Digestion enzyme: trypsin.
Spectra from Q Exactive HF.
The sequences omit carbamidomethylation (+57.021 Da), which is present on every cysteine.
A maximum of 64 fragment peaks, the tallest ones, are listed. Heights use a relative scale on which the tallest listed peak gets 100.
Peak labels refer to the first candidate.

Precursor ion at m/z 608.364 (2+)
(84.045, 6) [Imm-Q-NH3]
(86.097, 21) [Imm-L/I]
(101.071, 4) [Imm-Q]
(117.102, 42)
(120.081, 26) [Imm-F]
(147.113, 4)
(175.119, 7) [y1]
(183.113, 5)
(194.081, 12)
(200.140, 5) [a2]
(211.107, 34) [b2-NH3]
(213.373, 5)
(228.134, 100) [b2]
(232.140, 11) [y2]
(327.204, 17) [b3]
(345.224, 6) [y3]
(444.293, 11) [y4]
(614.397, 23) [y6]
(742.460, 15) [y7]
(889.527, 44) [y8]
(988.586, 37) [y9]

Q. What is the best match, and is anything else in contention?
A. VQVFQGIVIGR
Chance of being right: 99%

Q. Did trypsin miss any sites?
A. Zero.

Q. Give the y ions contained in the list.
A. y1, y2, y3, y4, y6, y7, y8 and y9.

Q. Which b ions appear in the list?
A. b2 and b3.